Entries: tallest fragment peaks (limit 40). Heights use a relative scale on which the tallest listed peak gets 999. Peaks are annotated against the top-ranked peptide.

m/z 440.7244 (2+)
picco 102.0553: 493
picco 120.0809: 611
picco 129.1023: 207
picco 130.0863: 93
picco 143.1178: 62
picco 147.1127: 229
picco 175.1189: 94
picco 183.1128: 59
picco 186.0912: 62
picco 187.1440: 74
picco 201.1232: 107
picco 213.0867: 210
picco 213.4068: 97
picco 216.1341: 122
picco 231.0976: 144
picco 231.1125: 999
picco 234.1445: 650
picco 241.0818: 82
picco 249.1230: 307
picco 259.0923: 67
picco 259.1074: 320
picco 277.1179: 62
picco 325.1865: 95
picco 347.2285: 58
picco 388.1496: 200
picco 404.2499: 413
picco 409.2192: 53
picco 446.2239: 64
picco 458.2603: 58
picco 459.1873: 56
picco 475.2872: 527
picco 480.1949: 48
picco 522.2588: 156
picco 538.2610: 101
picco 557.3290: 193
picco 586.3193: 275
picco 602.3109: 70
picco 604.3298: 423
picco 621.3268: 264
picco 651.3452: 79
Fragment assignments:
- y1 +K, 147.1127
- y2 +S, 234.1445
- y3 +I, 347.2285
- y4 +G, 404.2499
- y5 +A, 475.2872
- y6 +E, 604.3298
- b2 +EF, 277.1179
- y1-H2O, 129.1023
- y1-NH3, 130.0863
- y2-H2O, 216.1341
- y5-NH3, 458.2603
- y6-H2O, 586.3193
- b2-H2O, 259.1074
- b3-H2O, 388.1496
- b4-H2O, 459.1873
- a1, 102.0553
- a2, 249.1230
- internal-IS-H2O, 183.1128
- internal-IS, 201.1232
- imm(F), 120.0809
Suggested sequence: EFEAGISK, probability 99%
PTMs: none
Molecular formula: C39H61N9O14
Calculated monoisotopic mass: 879.4338 Da
Mass error: +0.5 ppm
Matched intensity: 64%
Cleavages seen: 6 of 7
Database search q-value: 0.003
Termini: one end was not made by the enzyme

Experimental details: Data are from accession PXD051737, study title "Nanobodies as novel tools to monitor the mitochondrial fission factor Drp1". The sample material stems from Homo sapiens. Protease: trypsin. The mass spectrometer used for acquisition was Q Exactive HF. Where isotope peaks gave a fragment's charge, it was converted to its singly charged m/z.